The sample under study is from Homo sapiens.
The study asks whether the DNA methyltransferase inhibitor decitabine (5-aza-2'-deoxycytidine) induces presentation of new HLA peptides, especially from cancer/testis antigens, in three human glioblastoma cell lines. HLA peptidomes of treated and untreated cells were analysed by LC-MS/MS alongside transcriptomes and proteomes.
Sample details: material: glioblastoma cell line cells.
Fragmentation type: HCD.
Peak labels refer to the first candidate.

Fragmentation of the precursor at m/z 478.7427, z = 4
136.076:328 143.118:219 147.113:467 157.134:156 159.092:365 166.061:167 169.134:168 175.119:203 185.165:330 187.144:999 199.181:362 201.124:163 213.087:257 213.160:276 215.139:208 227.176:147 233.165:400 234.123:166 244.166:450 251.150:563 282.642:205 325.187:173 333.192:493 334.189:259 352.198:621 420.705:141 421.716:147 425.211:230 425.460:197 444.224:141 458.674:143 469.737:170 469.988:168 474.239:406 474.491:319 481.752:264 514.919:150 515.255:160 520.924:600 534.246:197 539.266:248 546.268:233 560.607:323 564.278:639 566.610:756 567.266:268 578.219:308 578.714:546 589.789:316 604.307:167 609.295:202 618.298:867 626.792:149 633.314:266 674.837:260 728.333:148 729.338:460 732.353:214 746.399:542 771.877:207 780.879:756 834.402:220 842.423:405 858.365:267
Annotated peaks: y1 = 147.113, imm. W = 159.092, a2 = 187.144, PD internal = 213.087, b2 = 215.139, LH internal = 251.150, b5++ = 282.642, y2 = 333.192, b3-H2O = 334.189, b3 = 352.198, y14++++ = 425.211, y14++++ M+1 = 425.460, y3-H2O = 444.224, p-H2O++++ = 474.239, p-NH3++++ = 474.491, y7++ = 481.752, y13+++ = 520.924, y8++ = 539.266, b5-H2O = 546.268, b5 = 564.278, y14+++ = 566.610, y9++ = 589.789, y15+++ = 604.307, y10-H2O++ = 609.295, y10++ = 618.298, y11++ = 674.837, y12++ = 732.353, y13-H2O++ = 771.877, y13++ = 780.879, y6 = 834.402
Ranking:
1. TLHPDLGTDKDKEQ[+0.9840]WK - 0.99
Mods: deamidation on Q14; Chemical formula: C84H130N22O29; Theoretical neutral mass: 1910.9374 Da; Share of listed intensity explained: 57%; Backbone bonds with an ion: 12 of 15; Neutral mass: 1910.942 Da